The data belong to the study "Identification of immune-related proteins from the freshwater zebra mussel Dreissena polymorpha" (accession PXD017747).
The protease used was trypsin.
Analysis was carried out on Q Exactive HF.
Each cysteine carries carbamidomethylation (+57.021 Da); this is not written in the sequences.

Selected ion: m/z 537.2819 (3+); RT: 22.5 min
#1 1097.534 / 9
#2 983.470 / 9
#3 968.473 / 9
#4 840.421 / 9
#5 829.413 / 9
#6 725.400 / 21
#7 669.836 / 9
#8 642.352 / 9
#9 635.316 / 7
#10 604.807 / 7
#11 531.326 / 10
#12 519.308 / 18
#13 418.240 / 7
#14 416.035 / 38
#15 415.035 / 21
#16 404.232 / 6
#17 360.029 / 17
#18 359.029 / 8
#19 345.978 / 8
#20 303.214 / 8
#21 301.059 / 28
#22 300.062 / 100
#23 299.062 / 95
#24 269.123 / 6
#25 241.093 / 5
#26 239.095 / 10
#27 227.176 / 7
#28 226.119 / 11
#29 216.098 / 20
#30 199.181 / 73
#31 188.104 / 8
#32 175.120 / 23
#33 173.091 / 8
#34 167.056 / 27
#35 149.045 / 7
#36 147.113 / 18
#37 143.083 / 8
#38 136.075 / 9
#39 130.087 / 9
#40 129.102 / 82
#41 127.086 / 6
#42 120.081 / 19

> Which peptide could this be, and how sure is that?
LINTAEQDGHIDRK
Est. probability: 99%

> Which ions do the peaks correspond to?
129.10 (y1-H2O) | 199.18 (a2) | 725.40 (y6) | 147.11 (y1) | 531.33 (y4) | 1097.53 (y9) | 840.42 (y7) | 642.35 (b6) | 130.09 (y1-NH3) | 303.21 (y2) | 418.24 (y3) | 227.18 (b2) | 635.32 (y11++)

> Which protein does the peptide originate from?
Thiaminase-2/PQQC domain-containing protein (DPMN_120803, A0A9D4GP05), residues 203 to 216.